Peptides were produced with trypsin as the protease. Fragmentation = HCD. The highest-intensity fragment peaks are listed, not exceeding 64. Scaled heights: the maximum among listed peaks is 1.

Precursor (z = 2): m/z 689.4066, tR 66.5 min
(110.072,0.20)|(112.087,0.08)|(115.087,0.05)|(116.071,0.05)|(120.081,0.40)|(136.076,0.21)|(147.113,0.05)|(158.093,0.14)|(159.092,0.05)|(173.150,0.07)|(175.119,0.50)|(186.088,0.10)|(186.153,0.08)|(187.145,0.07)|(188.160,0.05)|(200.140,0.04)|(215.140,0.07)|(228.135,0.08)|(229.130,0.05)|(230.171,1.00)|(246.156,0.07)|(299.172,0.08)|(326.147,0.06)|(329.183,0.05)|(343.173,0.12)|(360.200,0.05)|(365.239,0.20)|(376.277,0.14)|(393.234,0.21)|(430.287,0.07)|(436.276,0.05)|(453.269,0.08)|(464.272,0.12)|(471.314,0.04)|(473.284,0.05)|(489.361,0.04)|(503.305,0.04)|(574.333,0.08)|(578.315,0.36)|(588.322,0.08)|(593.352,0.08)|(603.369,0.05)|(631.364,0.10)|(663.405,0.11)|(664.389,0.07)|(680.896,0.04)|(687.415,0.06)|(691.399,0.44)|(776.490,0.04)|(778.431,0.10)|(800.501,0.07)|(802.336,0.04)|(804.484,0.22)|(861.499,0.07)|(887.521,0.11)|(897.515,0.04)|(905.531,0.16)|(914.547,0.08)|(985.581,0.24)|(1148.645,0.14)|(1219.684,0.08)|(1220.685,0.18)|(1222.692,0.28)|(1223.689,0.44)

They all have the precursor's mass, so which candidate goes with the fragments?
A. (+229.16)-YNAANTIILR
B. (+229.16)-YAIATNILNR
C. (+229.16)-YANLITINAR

Answer: C
Matched b and y ions per candidate: 7 for A, 5 for B and 15 for C.

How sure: very high
Identified fragments: 175.12 -> y1, 246.16 -> y2, 360.20 -> y3, 473.28 -> y4, 574.33 -> y5, 687.42 -> y6, 800.50 -> y7, 914.55 -> y8, 985.58 -> y9, 393.23 -> b1, 464.27 -> b2, 578.32 -> b3, 691.40 -> b4, 804.48 -> b5, 905.53 -> b6, 158.09 -> y1-NH3, 229.13 -> y2-NH3, 343.17 -> y3-NH3, 897.52 -> y8-NH3, 887.52 -> b6-H2O, 365.24 -> a1, 436.28 -> a2, 663.41 -> a4, 776.49 -> a5, 680.90 -> prec-NH3^2, 186.09 -> AN internal, 187.15 -> IT-CO internal, 200.14 -> NL-CO internal, 215.14 -> IT internal, 228.14 -> NL internal, 299.17 -> ANL internal, 329.18 -> TIN internal, 112.09 -> imm R-NH3, 136.08 -> imm Y, 230.17 -> tag ion